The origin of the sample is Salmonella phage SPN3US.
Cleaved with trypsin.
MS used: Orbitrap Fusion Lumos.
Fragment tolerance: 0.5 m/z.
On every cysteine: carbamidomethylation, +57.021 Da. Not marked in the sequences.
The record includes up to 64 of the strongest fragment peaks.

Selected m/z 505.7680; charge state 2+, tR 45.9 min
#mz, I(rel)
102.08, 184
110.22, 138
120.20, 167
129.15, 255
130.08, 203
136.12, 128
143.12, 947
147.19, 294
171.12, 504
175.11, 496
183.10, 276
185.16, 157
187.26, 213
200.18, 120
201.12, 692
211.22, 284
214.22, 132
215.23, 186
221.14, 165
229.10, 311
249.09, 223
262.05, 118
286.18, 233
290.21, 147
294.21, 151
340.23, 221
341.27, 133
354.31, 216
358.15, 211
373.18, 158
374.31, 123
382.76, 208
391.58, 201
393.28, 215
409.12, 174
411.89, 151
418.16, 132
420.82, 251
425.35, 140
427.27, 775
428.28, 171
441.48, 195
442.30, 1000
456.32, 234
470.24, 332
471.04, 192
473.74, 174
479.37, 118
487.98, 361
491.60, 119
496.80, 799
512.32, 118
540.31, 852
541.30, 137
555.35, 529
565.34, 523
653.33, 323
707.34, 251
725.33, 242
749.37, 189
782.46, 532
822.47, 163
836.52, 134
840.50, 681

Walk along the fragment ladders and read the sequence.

The precursor at m/z 505.7680, charge 2+, has a neutral mass of 1009.521 Da.

From the C-terminus, the y series, with water plus one proton (19.018) as its origin:
y1 175.11: +156.09 = R
y2 290.21: +115.10 = D
y3 427.27: +137.06 = H
y4 540.31: +113.04 = L/I
y5 653.33: +113.02 = L/I
y6 782.46: +129.13 = E
Interval from the last y ion to the full peptide (MH+): 228.07 = a gap that could be D + L/I, or E + V, or M + P, or N + N

b ions in order from the N-terminus, measured from a proton (1.007):
b2 229.10: +228.09 = a gap that could be D + L/I, or E + V, or M + P, or N + N
b3 358.15: +129.05 = E
b(n) 836.52: +478.37 = unidentified residues
Whole peptide (MH+, less water) minus the last b ion: 156.00 = R

From these steps alone: <228.09>ELLHDR. Any L could be I.

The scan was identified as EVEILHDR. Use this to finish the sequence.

Gap 228.09 -> EV (228.111)
Peptide mass: 1009.519 Da (calculated).

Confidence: high, 99%
Assignments:
- 102.08: a1
- 110.22: imm H
- 175.11: y1
- 201.12: a2
- 229.10: b2
- 290.21: y2
- 340.23: b3-H2O
- 358.15: b3
- 427.27: y3
- 428.28: y3 13C
- 441.48: y7++
- 496.80: precursor-H2O++
- 540.31: y4
- 541.30: y4 13C
- 653.33: y5
- 782.46: y6
- 836.52: b7